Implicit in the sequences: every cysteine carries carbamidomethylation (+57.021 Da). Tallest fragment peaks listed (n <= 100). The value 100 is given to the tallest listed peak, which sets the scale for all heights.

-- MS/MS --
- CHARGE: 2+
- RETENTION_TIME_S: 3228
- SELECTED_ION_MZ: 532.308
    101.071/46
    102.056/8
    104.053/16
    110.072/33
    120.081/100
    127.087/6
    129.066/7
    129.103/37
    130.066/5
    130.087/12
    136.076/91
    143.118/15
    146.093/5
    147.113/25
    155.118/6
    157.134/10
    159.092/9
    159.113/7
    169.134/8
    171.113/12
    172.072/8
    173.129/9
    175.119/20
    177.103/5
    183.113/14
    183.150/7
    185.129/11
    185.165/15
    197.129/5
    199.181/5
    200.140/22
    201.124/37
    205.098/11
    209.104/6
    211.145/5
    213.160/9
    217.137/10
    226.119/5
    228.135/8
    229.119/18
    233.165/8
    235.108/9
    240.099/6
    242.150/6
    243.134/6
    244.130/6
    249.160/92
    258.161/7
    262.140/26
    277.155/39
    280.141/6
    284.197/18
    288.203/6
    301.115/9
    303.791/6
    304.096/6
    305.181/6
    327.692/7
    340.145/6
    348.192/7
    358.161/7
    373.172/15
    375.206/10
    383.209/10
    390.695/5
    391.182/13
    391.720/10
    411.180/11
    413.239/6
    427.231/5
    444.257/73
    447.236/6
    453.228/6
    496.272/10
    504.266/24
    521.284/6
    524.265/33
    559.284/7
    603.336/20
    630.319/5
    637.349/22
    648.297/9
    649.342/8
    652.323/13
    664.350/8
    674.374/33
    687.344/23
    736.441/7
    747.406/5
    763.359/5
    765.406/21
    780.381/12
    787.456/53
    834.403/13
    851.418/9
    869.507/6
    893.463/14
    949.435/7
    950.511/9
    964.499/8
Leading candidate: LYLAVLEDK [0.99]
Modified residues: none
Chemical formula: C50H82N10O15
Calculated monoisotopic mass: 1062.5961 Da
Bonds covered: 7 of 8
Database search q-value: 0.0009
Source protein: TNFAIP3-interacting protein 1-like (LOC116289536, A0A6P8HIE2)
Protein positions: 20-28
Order not fixed by the main ion series: L1-Y2
Ions assigned: 249.160 is a_2, 136.076 is imm(Y), 787.456 is y_7, 277.155 is b_2, 129.103 is y_1-H2O, 674.374 is y_6, 262.140 is y_2, 147.113 is y_1, 504.266 is y_4, 603.336 is y_5, 284.197 is internal LAV, 373.172 is y_3-H2O, 391.182 is y_3, 130.087 is y_1-NH3, 102.056 is imm(E), 348.192 is internal YLA, 358.161 is internal LED, 244.130 is y_2-H2O, 413.239 is internal AVLE

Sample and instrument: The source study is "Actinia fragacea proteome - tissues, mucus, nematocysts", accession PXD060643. organism=Actinia fragacea. Recorded for this sample: extract: SDT buffer protein extract, trypsin digest. The digest was prepared with trypsin. Spectra were acquired by HCD fragmentation; the instrument was Q Exactive HF.